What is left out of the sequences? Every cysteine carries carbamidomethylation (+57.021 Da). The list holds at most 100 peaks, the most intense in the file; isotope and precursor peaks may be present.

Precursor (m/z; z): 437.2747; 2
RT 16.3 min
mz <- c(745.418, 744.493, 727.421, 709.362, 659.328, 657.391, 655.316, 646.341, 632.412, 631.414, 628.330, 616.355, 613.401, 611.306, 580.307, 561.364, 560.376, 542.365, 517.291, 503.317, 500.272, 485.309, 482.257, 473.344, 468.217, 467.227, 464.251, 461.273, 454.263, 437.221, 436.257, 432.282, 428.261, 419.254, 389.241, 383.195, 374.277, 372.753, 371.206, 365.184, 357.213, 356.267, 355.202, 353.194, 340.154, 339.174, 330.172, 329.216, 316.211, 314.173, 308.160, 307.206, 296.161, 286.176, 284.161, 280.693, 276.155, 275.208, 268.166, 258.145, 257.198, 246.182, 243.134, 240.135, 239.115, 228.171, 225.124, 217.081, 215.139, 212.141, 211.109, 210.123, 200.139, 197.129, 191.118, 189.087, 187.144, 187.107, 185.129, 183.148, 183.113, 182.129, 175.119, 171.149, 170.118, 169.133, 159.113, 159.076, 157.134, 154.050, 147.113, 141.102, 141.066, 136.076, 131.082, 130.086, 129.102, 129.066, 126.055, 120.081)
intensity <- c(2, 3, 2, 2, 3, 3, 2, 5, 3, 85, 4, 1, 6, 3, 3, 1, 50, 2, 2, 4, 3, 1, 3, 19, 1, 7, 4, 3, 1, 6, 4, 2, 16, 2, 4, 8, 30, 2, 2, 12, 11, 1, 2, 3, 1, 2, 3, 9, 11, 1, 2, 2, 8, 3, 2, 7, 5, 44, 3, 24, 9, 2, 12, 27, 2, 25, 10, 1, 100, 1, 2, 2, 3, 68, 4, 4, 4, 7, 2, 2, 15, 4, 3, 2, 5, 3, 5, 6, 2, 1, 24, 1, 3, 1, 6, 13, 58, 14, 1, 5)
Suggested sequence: EIASVVKK
ID confidence: 99%
Other possibilities: none close
Mods: none
Calculated mass: 872.5331 Da
Error: +2.0 ppm
Share of listed intensity explained: 69%
Source protein: Aspartate aminotransferase, mitochondrial (Got2, P05202)
Species: Mus musculus
Observed mass: 872.535 Da
Residues whose order the peaks leave open: none
Explained peaks: 147.113 is y1, 275.208 is y2, 374.277 is y3, 473.344 is y4, 560.376 is y5, 280.693 is y5 2+, 631.414 is y6, 316.211 is y6 2+, 744.493 is y7, 372.753 is y7 2+, 243.134 is b2, 314.173 is b3, 500.272 is b5, 129.102 is y1-H2O, 130.086 is y1-NH3, 257.198 is y2-H2O, 356.267 is y3-H2O, 542.365 is y5-H2O, 613.401 is y6-H2O, 307.206 is y6-H2O 2+, 225.124 is b2-H2O, 296.161 is b3-H2O, 383.195 is b4-H2O, 482.257 is b5-H2O, 215.139 is a2, 286.176 is a3, 131.082 is int AS-CO, 141.066 is int AS-H2O, 157.134 is int IA-CO, 159.076 is int AS, 159.113 is int SV-CO, 185.129 is int IA, 187.107 is int SV, 228.171 is int VK, 240.135 is int ASV-H2O, 258.145 is int ASV, 357.213 is int ASVV, 632.412 is y6 iso1

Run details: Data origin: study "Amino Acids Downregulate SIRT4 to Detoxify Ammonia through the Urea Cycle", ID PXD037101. This one is from Mus musculus. Sample details: material: liver; extract: carbamyl-lysine peptide immunoenrichment. The sample was digested using trypsin. Recorded with HCD fragmentation (instrument: Orbitrap Fusion Lumos).